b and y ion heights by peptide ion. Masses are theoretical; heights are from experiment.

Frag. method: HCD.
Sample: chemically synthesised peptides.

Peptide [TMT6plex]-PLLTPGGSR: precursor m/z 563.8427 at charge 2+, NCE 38
(175.119 55) <y1>
(319.172 3) <y3>
(327.223 6) <b1>
(376.194 6) <y4>
(440.307 58) <b2>
(473.247 46) <y5>
(553.391 69) <b3>
(574.294 30) <y6>
(654.439 100) <b4>
(687.378 30) <y7>
(800.462 22) <y8>
(808.513 9) <b6>
(865.534 12) <b7>

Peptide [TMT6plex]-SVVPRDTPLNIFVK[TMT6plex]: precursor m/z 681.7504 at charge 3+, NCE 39
(317.202 22) <b1>
(376.276 78) <y1>
(384.750 16) <b5²⁺>
(416.271 28) <b2>
(442.264 64) <b6²⁺>
(475.344 63) <y2>
(492.787 14) <b7²⁺>
(515.339 74) <b3>
(530.342 6) <y7²⁺>
(597.856 9) <b9²⁺>
(622.413 100) <y3>
(654.877 78) <b10²⁺>
(711.419 47) <b11²⁺>
(735.497 27) <y4>
(764.956 20) <y11²⁺>
(784.954 48) <b12²⁺>
(814.490 12) <y12²⁺>
(834.488 23) <b13²⁺>
(849.540 21) <y5>
(864.024 13) <y13²⁺>
(883.520 6) <b6>
(962.624 7) <y6>
(1059.676 14) <y7>
(1160.724 8) <y8>
(1194.704 3) <b9>
(1308.747 6) <b10>
(1568.900 5) <b12>

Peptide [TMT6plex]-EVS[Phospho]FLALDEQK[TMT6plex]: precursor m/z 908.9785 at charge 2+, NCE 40
(359.213 100) <b1>
(376.276 77) <y1>
(458.281 38) <b2>
(504.334 37) <y2>
(633.377 64) <y3>
(748.404 30) <y4>
(861.488 17) <y5>
(885.432 4) <b5>
(932.525 24) <y6>
(1045.609 11) <y7>
(1192.677 6) <y8>

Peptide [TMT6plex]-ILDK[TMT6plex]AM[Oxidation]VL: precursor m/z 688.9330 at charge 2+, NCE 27
(231.170 2) <y2>
(343.254 37) <b1>
(378.206 3) <y3>
(456.338 16) <b2>
(464.815 14) <b4²⁺>
(500.334 17) <b5²⁺>
(571.365 59) <b3>
(573.852 39) <b6²⁺>
(623.386 100) <b7²⁺>
(806.501 33) <y5>
(921.528 8) <y6>
(1034.612 15) <y7>

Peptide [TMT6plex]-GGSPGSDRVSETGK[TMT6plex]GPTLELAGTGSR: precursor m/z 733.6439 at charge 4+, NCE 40
(175.119 63) <y1>
(262.151 5) <y2>
(287.192 14) <b1>
(319.172 14) <y3>
(344.213 18) <b2>
(420.220 9) <y4>
(431.245 100) <b3>
(472.243 33) <b8²⁺>
(477.242 37) <y5>
(521.778 4) <b9²⁺>
(548.279 51) <y6>
(551.299 7) <y11²⁺>
(585.319 32) <b5>
(591.988 16) <b14³⁺>
(601.665 7) <y16³⁺>
(610.995 21) <b15³⁺>
(629.815 16) <b11²⁺>
(643.346 11) <b16³⁺>
(661.363 65) <y7>
(672.351 25) <b6>
(677.029 33) <b17³⁺>
(680.339 7) <b12²⁺>
(708.849 5) <b13²⁺>
(714.723 21) <b18³⁺>
(715.732 33) <y19³⁺>
(757.738 70) <b19³⁺>
(786.949 14) <y14²⁺>
(787.378 68) <b7>
(790.405 46) <y8>
(795.432 25) <b20³⁺>
(819.111 9) <b21³⁺>
(834.443 9) <y23³⁺>
(837.473 21) <y15²⁺>
(838.118 7) <b22³⁺>
(863.454 5) <y24³⁺>
(871.801 4) <b23³⁺>
(882.461 5) <y25³⁺>
(887.478 7) <b14²⁺>
(890.808 5) <b24³⁺>
(901.994 5) <y16²⁺>
(903.489 30) <y9>
(919.819 39) <b25³⁺>
(945.510 33) <y17²⁺>
(964.516 4) <b16²⁺>
(995.044 44) <y18²⁺>
(1004.537 14) <y10>
(1101.590 35) <y11>
(1136.103 7) <b19²⁺>
(1158.611 47) <y12>
(1294.677 5) <y24²⁺>

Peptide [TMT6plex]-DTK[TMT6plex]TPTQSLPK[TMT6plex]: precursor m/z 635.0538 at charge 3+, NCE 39
(237.168 5) <y2²⁺>
(345.197 15) <b1>
(376.276 14) <y1>
(402.255 7) <b3²⁺>
(446.245 4) <b2>
(452.779 14) <b4²⁺>
(473.328 100) <y2>
(501.305 1) <b5²⁺>
(551.829 9) <b6²⁺>
(586.413 6) <y3>
(615.858 15) <b7²⁺>
(659.374 19) <b8²⁺>
(673.445 10) <y4>
(715.916 5) <b9²⁺>
(779.982 2) <y10²⁺>
(801.503 3) <y5>
(803.503 3) <b3>
(902.551 2) <y6>
(904.550 3) <b4>
(999.604 5) <y7>
(1001.603 2) <b5>

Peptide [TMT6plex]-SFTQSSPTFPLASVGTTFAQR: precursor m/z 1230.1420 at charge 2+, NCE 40
(175.119 48) <y1>
(303.178 9) <y2>
(317.202 93) <b1>
(374.215 11) <y3>
(464.271 70) <b2>
(521.283 30) <y4>
(565.318 68) <b3>
(622.331 14) <y5>
(693.377 88) <b4>
(723.378 8) <y6>
(780.400 100) <y7>
(867.441 72) <b6>
(879.468 16) <y8>
(966.500 26) <y9>
(1037.537 35) <y10>
(1065.541 30) <b8>
(1150.621 11) <y11>
(1212.610 31) <b9>
(1247.674 81) <y12>
(1394.743 19) <y13>
(1422.747 5) <b11>
(1493.784 3) <b12>
(1495.790 9) <y14>
(1592.843 49) <y15>
(1679.875 14) <y16>
(1766.907 16) <y17>
(1894.966 4) <y18>
(1996.013 5) <y19>

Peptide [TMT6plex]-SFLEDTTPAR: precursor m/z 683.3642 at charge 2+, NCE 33
(175.119 31) <y1>
(317.202 17) <b1>
(343.209 13) <y3>
(444.257 5) <y4>
(464.271 19) <b2>
(545.304 100) <y5>
(577.355 14) <b3>
(660.331 15) <y6>
(706.397 22) <b4>
(789.374 10) <y7>
(821.424 88) <b5>
(902.458 10) <y8>
(922.472 13) <b6>
(1023.520 21) <b7>
(1049.526 10) <y9>
(1191.609 10) <b9>

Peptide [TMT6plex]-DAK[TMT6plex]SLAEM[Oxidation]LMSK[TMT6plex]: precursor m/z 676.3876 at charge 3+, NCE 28
(345.197 30) <b1>
(376.276 30) <y1>
(430.766 20) <b4²⁺>
(463.308 70) <y2>
(487.308 50) <b5²⁺>
(522.826 50) <b6²⁺>
(587.348 100) <b7²⁺>
(594.348 60) <y3>
(660.865 50) <b8²⁺>
(707.432 40) <y4>
(717.407 30) <b9²⁺>
(782.928 10) <b10²⁺>
(854.468 10) <y5>

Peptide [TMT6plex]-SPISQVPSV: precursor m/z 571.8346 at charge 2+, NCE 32
(205.118 12) <y2>
(302.171 100) <y3>
(317.202 6) <b1>
(401.239 3) <y4>
(414.255 1) <b2>
(527.339 16) <b3>
(614.371 9) <b4>
(742.430 80) <b5>
(841.498 65) <b6>

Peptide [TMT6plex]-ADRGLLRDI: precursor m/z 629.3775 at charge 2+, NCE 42
(132.102 5) <y1>
(247.129 6) <y2>
(301.207 15) <b1>
(315.182 3) <b4²⁺>
(371.724 5) <b5²⁺>
(403.230 6) <y3>
(416.234 94) <b2>
(421.764 23) <y7²⁺>
(428.266 9) <b6²⁺>
(506.317 79) <b7²⁺>
(563.830 100) <b8²⁺>
(572.335 17) <b3>
(686.420 23) <y6>
(742.441 5) <b5>
(842.521 12) <y7>
(855.525 15) <b6>

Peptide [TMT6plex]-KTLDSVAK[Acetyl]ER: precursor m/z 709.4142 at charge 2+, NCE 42
(175.119 87) <y1>
(304.162 8) <y2>
(459.313 13) <b2>
(474.267 7) <y3>
(545.304 10) <y4>
(572.397 6) <b3>
(644.373 6) <y5>
(687.424 68) <b4>
(731.405 100) <y6>
(774.456 30) <b5>
(846.432 5) <y7>
(873.524 18) <b6>
(944.561 19) <b7>
(959.516 6) <y8>
(1060.563 8) <y9>

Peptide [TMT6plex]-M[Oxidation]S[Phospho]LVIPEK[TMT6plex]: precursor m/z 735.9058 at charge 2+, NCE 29
(376.276 25) <y1>
(377.206 10) <b1>
(505.318 2) <y2>
(544.204 6) <b2>
(602.371 100) <y3>
(715.455 37) <y4>
(756.356 16) <b4>
(814.524 16) <y5>
(869.440 20) <b5>
(927.608 17) <y6>